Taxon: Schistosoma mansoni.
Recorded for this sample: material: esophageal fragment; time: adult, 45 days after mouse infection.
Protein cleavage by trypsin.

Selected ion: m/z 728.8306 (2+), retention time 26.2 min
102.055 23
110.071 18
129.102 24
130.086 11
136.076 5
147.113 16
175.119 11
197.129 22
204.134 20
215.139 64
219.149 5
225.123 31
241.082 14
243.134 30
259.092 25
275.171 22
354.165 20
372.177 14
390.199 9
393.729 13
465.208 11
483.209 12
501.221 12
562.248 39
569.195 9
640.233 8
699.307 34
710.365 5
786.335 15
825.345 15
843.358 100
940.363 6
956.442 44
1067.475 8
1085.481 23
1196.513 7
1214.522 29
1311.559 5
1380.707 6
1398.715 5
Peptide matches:
  ELEELGSHGDDAGK	confident
Elemental formula: C59H93N17O26
Precursor mass error: -0.8 ppm
Precursor neutral mass: 1455.647 Da
Matched peaks:
y(1)	147.113
y(2)	204.134
y(3)	275.171
y(4)	390.199
y(6)	562.248
y(7)	699.307
y(8)	786.335
y(9)	843.358
y(10)	956.442
y(11)	1085.481
y(12)	1214.522
b(2)	243.134
b(3)	372.177
b(4)	501.221
y(1)-H2O	129.102
y(1)-NH3	130.086
y(9)-H2O	825.345
y(12)-H2O	1196.513
b(2)-H2O	225.123
b(3)-H2O	354.165
b(4)-H2O	483.209
a(1)	102.055
a(2)	215.139
internal-EE-H2O	241.082
internal-EE	259.092
imm. H	110.071